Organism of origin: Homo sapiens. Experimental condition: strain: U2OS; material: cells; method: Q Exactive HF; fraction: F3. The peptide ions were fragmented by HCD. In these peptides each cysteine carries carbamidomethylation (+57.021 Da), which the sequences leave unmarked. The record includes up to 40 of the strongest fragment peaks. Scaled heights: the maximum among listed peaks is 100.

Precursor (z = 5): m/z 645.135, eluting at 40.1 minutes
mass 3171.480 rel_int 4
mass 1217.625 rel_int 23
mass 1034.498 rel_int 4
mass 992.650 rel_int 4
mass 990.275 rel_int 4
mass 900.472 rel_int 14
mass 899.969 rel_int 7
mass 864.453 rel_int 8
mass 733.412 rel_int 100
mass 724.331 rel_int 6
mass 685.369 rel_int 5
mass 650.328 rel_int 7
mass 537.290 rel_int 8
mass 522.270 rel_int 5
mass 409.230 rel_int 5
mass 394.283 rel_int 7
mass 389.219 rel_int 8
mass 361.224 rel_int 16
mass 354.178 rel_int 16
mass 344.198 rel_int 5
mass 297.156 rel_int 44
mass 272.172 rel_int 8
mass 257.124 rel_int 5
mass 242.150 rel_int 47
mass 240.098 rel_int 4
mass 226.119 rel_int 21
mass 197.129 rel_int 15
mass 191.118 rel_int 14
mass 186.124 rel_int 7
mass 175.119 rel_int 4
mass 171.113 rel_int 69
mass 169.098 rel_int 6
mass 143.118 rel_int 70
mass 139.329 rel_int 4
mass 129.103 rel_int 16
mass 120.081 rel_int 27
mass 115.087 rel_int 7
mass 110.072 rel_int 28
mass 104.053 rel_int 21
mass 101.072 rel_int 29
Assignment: GLAFPAQPQQQQQPPHHLPQQMPVQHPR with an M+1 precursor
Est. probability: 0.80
Precursor neutral mass: 3220.639 Da (M+1 peak)
Marked peaks: 101.072 [imm Q]; 104.053 [imm M]; 110.072 [imm H]; 120.081 [imm F]; 143.118 [a2]; 169.098 [internal-PA]; 171.113 [b2]; 175.119 [y1]; 197.129 [internal-PV]; 226.119 [internal-QP]; 242.150 [b3]; 257.124 [internal-QQ]; 272.172 [y2]; 297.156 [internal-PAQ]; 354.178 [internal-QPQ]; 361.224 [a4]; 389.219 [b4]; 409.230 [y3]; 522.270 [internal-PAQPQ]; 537.290 [y4]; 650.328 [internal-PAQPQQ]; 685.369 [b7]; 733.412 [y6]; 864.453 [y7]; 899.969 [y15++]; 900.472 [y15++ M+1]; 1217.625 [y10]